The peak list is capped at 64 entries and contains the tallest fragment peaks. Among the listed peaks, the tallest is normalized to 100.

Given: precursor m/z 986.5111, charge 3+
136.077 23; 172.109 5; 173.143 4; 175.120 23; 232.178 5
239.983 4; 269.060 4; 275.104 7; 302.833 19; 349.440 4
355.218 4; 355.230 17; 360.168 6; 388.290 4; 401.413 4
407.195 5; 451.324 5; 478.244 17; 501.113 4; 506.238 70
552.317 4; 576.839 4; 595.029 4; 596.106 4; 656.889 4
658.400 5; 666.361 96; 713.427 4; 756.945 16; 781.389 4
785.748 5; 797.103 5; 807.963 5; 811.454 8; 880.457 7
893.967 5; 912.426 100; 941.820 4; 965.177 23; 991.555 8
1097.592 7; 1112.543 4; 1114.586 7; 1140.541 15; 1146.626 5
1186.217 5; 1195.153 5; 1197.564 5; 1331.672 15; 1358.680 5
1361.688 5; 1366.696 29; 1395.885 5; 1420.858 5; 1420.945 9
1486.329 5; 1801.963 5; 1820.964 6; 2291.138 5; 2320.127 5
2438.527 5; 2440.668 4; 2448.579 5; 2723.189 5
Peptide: [+42.0106]-SYGRPPPDVEGM[+15.9949]TSLK[+304.2071]VDNLTYR
Posterior probability: 99%
Competing matches: n/a
Mods: acetylation on the N-terminus, oxidation on M12 and a TMTpro tag on K16; Monoisotopic mass: 2956.4925 Da; Precursor error: +6.4 ppm; Intensity explained: 59%; Bond coverage: 12 of 22; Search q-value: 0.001; Protein match: Serine/arginine-rich splicing factor 2 (Srsf2, Q62093); Protein positions: 2-24; Species: Mus musculus; Residues the ladder does not order: S1-R4, P5-D8, V9-E10, M12-T13, L20-Y22
Fragment matches:
* 175.12 = y1 +R
* 552.32 = y4 +LTY
* 666.36 = y5 +N
* 781.39 = y6 +D
* 880.46 = y7 +V
* 656.89 = y8(2+) +K[+304.2071]
* 713.43 = y9(2+) +L
* 756.95 = y10(2+) +S
* 506.24 = b4
* 912.43 = b8
* 1140.54 = b10 +VE
* 1197.56 = b11 +G
* 275.10 = b2-18
* 478.24 = a4
* 1112.54 = a10
* 965.18 = precursor-64(3+)
* 407.20 = internal PPPD
* 136.08 = immonium Y

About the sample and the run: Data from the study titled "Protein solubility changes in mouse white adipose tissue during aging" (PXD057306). Sampled organism(s): Mus musculus. Experimental condition: run type: fraction series; material: white adipose tissue; fraction: basic pH reverse phase fraction 26. Proteins were proteolysed with trypsin. These are HCD spectra acquired on Q Exactive HF.